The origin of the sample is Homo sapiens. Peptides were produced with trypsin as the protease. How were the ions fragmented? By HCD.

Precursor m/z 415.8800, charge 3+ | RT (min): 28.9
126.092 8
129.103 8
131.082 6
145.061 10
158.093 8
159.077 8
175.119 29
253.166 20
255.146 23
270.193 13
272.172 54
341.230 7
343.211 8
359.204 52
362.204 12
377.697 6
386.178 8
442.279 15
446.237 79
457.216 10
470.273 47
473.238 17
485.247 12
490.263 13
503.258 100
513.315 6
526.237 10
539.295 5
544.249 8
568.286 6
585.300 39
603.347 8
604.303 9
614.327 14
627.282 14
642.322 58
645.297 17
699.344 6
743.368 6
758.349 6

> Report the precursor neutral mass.
In daltons, 1244.618, from (m/z − 1.00728) × 3.

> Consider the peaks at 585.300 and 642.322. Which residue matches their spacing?
Subtraction gives 57.022, which matches the residue mass of glycine (G) (57.021).

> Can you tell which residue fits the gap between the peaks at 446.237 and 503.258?
The residue mass of glycine (G) is 57.021, which matches the gap of 57.021.

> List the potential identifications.
IRAEN[Deamidated]GTGSSPR
Confidence in the match: 99%

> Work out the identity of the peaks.
175.119: y1; 272.172: y2; 359.204: y3; 446.237: y4; 503.258: y5; 604.303: y6; 270.193: b2; 341.230: b3; 470.273: b4; 585.300: b5; 642.322: b6; 743.368: b7; 158.093: y1-NH3; 255.146: y2-NH3; 485.247: y5-H2O; 758.349: y8-H2O; 253.166: b2-NH3; 442.279: a4; 614.327: a6; 131.082: int. GT-CO; 145.061: int. GS; 159.077: int. GT